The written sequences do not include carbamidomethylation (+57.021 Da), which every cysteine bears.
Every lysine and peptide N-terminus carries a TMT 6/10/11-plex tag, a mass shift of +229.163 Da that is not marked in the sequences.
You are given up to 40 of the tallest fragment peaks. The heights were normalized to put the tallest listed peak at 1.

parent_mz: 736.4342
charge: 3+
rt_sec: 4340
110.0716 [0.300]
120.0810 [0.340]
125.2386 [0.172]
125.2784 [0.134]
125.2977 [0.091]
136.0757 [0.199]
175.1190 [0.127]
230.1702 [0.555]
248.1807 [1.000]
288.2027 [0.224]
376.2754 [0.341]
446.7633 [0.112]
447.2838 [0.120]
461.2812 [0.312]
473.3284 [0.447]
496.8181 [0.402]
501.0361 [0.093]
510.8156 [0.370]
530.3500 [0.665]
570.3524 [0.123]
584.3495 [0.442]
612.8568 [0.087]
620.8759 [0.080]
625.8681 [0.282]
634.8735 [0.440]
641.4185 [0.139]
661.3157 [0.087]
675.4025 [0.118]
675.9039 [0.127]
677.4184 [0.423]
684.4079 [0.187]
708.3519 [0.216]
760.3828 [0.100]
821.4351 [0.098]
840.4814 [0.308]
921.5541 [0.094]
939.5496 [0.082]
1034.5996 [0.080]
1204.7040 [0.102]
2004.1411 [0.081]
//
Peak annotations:
- y1, 376.2754
- y2, 473.3284
- y3, 530.3500
- y4, 677.4184
- y5, 840.4814
- y6, 939.5496
- b4, 921.5541
- b4++, 461.2812
- b5++, 510.8156
- b6++, 584.3495
- b7++, 634.8735
- b8++, 684.4079
- b7-H2O++, 625.8681
- b8-H2O++, 675.4025
- Imm-F, 120.0810
- Imm-Y, 136.0757
- whole tag, 230.1702
- b8-H2O++ iso1, 675.9039
Candidates:
1) KYGNVFTVYFGPK	99%
Elemental formula: C99[13C]12H166N19[15N]3O24
Mass error: +2.2 ppm
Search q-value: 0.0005
Protein: Cytochrome P450 2K1-like (LOC115556605, A0A8C5ABK8)
Residues: 76-88
Protein's organism: Gadus morhua
Residues the ladder does not order: K1-N4

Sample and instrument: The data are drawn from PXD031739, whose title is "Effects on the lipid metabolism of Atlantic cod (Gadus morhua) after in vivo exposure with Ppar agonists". This one is from Gadus morhua. Recorded for this sample: material: liver. Enzyme used for proteolysis: trypsin. MS instrument: Q Exactive | fragmentation: HCD.